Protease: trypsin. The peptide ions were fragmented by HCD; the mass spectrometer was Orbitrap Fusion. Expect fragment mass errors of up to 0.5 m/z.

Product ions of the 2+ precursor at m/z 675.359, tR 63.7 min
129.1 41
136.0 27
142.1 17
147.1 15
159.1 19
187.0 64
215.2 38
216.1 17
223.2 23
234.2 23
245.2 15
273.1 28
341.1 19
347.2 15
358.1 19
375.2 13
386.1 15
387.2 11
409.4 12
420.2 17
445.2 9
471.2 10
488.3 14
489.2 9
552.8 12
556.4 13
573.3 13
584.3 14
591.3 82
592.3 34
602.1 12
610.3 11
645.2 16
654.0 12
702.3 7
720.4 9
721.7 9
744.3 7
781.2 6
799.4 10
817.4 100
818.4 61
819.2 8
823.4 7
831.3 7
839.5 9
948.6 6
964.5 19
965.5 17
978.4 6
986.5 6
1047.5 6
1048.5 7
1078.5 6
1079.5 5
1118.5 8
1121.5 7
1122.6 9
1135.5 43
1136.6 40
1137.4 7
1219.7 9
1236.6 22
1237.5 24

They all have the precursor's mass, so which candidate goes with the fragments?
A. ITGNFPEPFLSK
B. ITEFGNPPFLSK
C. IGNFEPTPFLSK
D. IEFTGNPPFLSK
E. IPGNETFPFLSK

Choose A, ITGNFPEPFLSK.

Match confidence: 0.99
Labelled peaks:
147.1,y1 +K
234.2,y2 +S
347.2,y3 +L
591.3,y5 +PF
720.4,y6 +E
817.4,y7 +P
409.4,y7(2+)
964.5,y8 +F
1078.5,y9 +N
1135.5,y10 +G
1236.6,y11 +T
215.2,b2 +IT
386.1,b4 +GN
129.1,y1-18
573.3,y5-18
702.3,y6-18
799.4,y7-18
1118.5,y10-17
986.5,b9-17
187.0,a2
358.1,a4
592.3,y5 isotope
818.4,y7 isotope